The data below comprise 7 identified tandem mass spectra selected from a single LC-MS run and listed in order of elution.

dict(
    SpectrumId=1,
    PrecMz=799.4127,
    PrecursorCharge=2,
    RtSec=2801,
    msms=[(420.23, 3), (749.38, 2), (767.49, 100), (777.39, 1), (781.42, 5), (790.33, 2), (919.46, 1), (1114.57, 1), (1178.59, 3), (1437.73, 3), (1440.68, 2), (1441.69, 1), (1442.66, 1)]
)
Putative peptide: (tmtpro)-DVTEAVNTM(ox)AAR (very likely)
Monoisotopic mass: 1596.8102 Da; Bond coverage: 3 of 11; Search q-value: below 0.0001; Species: Streptomyces formicae
Annotated peaks:
y11 1178.59
b1 420.23
b4 749.38
b6 919.46
parent-H2O²⁺ 790.33

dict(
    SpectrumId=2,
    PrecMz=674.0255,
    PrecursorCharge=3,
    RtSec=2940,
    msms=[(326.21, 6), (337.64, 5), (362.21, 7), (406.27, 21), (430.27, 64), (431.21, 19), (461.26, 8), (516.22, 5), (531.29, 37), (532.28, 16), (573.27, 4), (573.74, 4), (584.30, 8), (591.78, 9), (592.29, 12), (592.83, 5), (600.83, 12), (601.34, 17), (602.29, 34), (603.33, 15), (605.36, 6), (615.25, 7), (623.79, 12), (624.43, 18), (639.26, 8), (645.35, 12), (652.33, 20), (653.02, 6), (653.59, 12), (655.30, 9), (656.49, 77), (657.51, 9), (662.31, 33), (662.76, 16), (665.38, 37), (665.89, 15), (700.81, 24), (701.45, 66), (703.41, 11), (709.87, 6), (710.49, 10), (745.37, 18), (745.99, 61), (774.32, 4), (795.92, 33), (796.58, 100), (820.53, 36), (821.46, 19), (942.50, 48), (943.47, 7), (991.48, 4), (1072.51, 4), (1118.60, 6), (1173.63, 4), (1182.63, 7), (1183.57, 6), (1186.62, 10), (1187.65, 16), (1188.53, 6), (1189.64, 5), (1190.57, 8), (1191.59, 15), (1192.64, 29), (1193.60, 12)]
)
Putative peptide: (tmtpro)-AASASQPLDTTAATPGTR (very likely)
Monoisotopic mass: 2019.0557 Da; Bond coverage: 7 of 17; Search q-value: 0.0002; Species: Streptomyces formicae
Annotated peaks:
y4 430.27
y5 531.29
y6 602.29
y8 774.32
y12²⁺ 600.83
b4 605.36
b6 820.53
b9²⁺ 573.27
b10²⁺ 623.79
b12²⁺ 709.87
b13²⁺ 745.37
b14²⁺ 795.92
y6-H2O 584.30
y7-H2O 655.30
y12-H2O 1182.63
y12-H2O²⁺ 591.78
b12-H2O²⁺ 700.81
y4 isotope 431.21
y5 isotope 532.28
y6 isotope 603.33
b6 isotope 821.46
y12-H2O isotope 1183.57

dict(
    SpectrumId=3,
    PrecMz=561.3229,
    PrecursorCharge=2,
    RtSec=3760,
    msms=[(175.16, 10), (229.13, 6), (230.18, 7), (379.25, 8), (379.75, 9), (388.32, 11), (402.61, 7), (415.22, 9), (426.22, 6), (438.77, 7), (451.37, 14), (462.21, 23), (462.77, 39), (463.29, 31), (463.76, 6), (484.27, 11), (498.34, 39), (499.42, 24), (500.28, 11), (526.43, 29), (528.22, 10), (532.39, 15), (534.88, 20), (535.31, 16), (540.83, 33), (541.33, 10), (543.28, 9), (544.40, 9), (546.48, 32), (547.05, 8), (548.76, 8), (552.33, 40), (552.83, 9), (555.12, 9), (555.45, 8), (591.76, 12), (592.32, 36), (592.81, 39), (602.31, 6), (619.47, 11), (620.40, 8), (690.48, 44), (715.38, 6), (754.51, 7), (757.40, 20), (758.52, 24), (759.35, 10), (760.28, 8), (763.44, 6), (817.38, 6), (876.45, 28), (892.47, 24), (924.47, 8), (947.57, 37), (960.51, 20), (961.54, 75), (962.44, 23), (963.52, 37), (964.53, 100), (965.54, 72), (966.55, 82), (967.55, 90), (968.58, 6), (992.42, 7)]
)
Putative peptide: (tmtpro)-GGLSAWAR (very likely)
Monoisotopic mass: 1120.6314 Da; Bond coverage: 5 of 7; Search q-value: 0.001; Species: Streptomyces formicae
Annotated peaks:
y1 175.16
b3 532.39
b4 619.47
b5 690.48
b6 876.45
b7 947.57
y2-NH3 229.13
y3-NH3 415.22
parent-H2O²⁺ 552.33

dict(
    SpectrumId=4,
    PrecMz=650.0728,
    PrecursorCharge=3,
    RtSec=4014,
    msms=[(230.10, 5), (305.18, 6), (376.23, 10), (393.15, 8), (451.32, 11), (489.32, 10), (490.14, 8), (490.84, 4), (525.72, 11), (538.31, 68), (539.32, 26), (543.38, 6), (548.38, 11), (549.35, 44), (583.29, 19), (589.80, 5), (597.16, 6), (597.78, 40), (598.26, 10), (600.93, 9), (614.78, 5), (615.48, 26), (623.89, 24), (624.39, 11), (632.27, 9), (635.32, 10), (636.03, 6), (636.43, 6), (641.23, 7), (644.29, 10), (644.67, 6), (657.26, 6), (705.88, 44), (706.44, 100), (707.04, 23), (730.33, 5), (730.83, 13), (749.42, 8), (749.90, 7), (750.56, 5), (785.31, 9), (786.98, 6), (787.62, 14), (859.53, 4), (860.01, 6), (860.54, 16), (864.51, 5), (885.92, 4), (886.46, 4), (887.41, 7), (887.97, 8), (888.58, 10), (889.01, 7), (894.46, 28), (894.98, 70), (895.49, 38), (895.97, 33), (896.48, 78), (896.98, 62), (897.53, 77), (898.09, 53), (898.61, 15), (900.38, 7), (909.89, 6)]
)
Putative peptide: (tmtpro)-AIFLNK(tmtpro)DSK(tmtpro) (very likely)
Monoisotopic mass: 1947.1975 Da; Bond coverage: 5 of 8; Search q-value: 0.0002; Species: Streptomyces formicae
Annotated peaks:
y1 451.32
y2 538.31
y4²⁺ 543.38
y7²⁺ 730.83
y8²⁺ 786.98
b1 376.23
b2 489.32
b7²⁺ 705.88
y3-H2O 635.32
b4 or b8²⁺ 749.42
parent-H2O³⁺ 644.29
y2 isotope 539.32

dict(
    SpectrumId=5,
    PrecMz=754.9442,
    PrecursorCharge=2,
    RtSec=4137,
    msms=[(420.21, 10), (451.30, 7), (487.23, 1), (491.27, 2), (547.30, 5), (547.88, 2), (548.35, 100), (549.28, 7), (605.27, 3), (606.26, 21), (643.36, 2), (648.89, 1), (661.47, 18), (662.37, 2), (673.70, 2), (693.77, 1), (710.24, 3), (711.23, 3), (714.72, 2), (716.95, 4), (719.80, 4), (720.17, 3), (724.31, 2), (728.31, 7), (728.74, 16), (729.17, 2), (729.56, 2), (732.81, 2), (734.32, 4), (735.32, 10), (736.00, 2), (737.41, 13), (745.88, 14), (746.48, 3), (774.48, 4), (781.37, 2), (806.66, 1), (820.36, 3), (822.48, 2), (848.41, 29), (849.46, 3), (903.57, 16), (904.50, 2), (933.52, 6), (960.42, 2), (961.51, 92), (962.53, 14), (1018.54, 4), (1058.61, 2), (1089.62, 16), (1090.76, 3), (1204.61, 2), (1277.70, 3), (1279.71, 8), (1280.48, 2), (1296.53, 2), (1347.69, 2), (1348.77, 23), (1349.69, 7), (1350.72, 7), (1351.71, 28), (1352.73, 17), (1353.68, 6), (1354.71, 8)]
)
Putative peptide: (tmtpro)-DADELLPK(tmtpro) (near certain)
Monoisotopic mass: 1507.8743 Da; Bond coverage: 7 of 7; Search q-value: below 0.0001; Species: Streptomyces formicae
Annotated peaks:
y1 451.30
y2 548.35
y3 661.47
y4 774.48
y5 903.57
y6 1018.54
y7 1089.62
b1 420.21
b2 491.27
b3 606.26
b4 735.32
b5 848.41
b6 961.51
b7 1058.61
y3-H2O 643.36
a6 933.52
parent-H2O²⁺ 745.88
y2 isotope 549.28
y3 isotope 662.37
b5 isotope 849.46
y5 isotope 904.50
b6 isotope 962.53
y7 isotope 1090.76

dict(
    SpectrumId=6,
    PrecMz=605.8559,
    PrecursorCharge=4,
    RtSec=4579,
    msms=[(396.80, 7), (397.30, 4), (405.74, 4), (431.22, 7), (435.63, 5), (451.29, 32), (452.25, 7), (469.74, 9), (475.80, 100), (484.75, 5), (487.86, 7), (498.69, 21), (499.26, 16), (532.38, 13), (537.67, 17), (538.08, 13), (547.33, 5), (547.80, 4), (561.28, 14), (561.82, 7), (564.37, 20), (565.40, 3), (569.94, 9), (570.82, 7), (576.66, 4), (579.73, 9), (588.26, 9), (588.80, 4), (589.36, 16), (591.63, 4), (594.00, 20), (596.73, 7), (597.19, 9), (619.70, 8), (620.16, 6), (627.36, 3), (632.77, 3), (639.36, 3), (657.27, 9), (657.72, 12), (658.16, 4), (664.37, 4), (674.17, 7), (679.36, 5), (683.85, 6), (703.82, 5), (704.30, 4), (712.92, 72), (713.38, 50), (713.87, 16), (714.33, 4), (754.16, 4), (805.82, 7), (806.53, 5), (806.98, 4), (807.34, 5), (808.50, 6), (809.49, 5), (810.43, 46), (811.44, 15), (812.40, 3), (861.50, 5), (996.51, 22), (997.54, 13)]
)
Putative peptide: (tmtpro)-IYGTAWPSK(tmtpro)DELK(tmtpro) (near certain)
Monoisotopic mass: 2419.3933 Da; Bond coverage: 6 of 12; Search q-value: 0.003; Species: Streptomyces formicae
Annotated peaks:
y1 451.29
y2 564.37
y4 808.50
y6²⁺ 664.37
y7²⁺ 712.92
y7³⁺ 475.80
b5 810.43
b6 996.51
b6²⁺ 498.69
y1 isotope 452.25
y2 isotope 565.40
b5 isotope 811.44
b6 isotope 997.54

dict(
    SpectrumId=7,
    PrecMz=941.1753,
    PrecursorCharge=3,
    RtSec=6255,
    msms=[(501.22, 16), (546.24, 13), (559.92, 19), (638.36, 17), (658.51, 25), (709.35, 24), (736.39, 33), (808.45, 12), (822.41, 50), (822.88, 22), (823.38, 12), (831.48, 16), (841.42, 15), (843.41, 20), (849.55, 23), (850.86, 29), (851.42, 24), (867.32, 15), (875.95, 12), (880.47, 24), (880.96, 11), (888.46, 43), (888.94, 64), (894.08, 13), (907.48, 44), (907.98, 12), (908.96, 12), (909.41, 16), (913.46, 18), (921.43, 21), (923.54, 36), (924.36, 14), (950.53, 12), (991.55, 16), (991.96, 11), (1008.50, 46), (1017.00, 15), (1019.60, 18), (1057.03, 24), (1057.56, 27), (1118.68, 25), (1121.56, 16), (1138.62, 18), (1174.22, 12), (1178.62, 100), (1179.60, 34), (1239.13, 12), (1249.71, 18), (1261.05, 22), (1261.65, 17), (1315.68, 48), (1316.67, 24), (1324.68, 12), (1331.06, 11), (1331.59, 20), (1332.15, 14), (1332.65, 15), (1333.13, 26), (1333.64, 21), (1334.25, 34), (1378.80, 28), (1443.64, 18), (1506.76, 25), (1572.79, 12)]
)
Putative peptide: (tmtpro)-NVFALTSVLEQHGLSVLYAENGR (near certain)
Monoisotopic mass: 2820.5095 Da; Bond coverage: 17 of 22; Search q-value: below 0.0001
Annotated peaks:
y5 546.24
y6 709.35
y7 822.41
y8 921.43
y9 1008.50
y10 1121.56
y11 1178.62
y12 1315.68
y13 1443.64
y14 1572.79
y15²⁺ 843.41
b4 736.39
b5 849.55
b6 950.53
b9 1249.71
b10 1378.80
b11 1506.76
b13²⁺ 850.86
b14²⁺ 907.48
b17²⁺ 1057.56
b18²⁺ 1138.62
b19²⁺ 1174.22
b20²⁺ 1239.13
b22²⁺ 1324.68
b5-H2O 831.48
b7-H2O 1019.60
b8-H2O 1118.68
y12²⁺ or y18³⁺ 658.51
b16-H2O²⁺ or y9-NH3 991.55
y11 isotope 1179.60
y12 isotope 1316.67

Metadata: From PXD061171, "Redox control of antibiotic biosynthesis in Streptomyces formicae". Source organism: Streptomyces formicae. Recorded for this sample: material: whole-cell biomass; medium: SFM agar; time: 5 days growth. Proteins were subjected to digestion with trypsin. The measurements used Orbitrap Eclipse as the mass spectrometer and CID for fragmentation. Fragment tolerance: 0.5 m/z.